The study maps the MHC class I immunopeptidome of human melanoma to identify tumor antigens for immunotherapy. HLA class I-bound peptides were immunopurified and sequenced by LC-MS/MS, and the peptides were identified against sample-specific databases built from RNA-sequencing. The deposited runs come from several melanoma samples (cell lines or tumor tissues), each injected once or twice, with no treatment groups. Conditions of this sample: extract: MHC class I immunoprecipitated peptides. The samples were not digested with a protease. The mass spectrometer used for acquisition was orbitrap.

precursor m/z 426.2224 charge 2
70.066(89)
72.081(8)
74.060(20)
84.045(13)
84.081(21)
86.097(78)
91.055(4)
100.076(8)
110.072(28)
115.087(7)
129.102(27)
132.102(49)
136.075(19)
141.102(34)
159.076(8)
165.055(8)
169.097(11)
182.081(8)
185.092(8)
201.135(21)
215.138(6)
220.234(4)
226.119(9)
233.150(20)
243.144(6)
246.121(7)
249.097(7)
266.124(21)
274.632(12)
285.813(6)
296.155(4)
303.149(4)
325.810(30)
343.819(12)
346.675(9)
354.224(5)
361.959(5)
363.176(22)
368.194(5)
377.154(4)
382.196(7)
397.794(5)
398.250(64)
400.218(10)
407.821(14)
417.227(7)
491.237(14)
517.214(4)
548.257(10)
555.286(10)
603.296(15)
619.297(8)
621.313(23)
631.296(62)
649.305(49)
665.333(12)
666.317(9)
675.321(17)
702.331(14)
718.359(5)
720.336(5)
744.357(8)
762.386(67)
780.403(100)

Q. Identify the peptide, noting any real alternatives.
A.
- APQHQGTL [very high, 98%]

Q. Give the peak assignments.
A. 780.403 is y7, 70.066 is Imm-P, 86.097 is Imm-L/I, 762.386 is y7-H2O, 132.102 is y1, 649.305 is PQHQGT internal, 141.102 is a2, 110.072 is Imm-H, 363.176 is PQH internal, 266.124 is QH internal, 233.150 is y2, 74.060 is Imm-T, 702.331 is b7-H2O, 491.237 is PQHQ internal, 84.045 is Imm-Q-NH3, 665.333 is y6-H2O, 169.097 is b2, 548.257 is PQHQG internal, 555.286 is y5, 400.218 is y4-H2O, 666.317 is y6-NH3, 226.119 is PQ internal, 619.297 is b6, 159.076 is GT internal, 382.196 is y7-NH3(2+), 215.138 is y2-H2O, 720.336 is b7

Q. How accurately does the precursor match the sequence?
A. The calculated m/z comes out at 426.2221, for an error of +0.6 ppm.